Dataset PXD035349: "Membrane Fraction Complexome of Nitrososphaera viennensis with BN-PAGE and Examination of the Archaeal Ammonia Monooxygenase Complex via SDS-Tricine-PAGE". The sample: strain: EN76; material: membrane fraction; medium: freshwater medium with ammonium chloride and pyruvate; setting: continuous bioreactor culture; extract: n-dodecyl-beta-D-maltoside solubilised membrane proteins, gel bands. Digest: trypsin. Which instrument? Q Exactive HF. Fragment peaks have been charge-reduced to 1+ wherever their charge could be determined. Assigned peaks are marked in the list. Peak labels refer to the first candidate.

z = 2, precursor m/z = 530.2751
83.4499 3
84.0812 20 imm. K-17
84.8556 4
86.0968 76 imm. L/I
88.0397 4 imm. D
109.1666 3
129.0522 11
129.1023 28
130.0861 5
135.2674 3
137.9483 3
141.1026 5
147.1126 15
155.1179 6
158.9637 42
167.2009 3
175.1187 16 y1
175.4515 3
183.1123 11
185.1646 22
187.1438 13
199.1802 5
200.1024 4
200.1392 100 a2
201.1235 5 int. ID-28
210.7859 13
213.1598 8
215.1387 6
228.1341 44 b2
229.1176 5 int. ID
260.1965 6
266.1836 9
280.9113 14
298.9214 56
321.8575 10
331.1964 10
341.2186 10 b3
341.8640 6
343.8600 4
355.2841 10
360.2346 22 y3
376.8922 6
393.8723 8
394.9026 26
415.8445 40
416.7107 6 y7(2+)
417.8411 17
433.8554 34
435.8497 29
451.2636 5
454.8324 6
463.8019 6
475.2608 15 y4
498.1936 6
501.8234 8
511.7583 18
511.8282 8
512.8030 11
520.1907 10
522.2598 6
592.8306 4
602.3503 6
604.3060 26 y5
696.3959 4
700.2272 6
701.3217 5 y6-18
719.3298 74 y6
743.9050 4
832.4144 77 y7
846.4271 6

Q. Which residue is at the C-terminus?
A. Residue: arginine (R).

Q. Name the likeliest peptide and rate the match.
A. NLIDEN[Deamidated]GKR
Assignment confidence: confident

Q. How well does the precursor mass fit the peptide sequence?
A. The calculated value is m/z 530.2751, and the resulting error is 0.0 ppm.

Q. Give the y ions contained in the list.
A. y1, y3, y4, y5, y6 and y7.

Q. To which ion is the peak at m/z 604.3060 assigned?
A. The peak at m/z 604.3060 comes from y5, that is, the last 5 residues (ENGKR), charge 1+.

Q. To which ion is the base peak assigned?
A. m/z 200.1392 is labelled a2, which refers to the first 2 residues (NL), charge 1+, minus CO.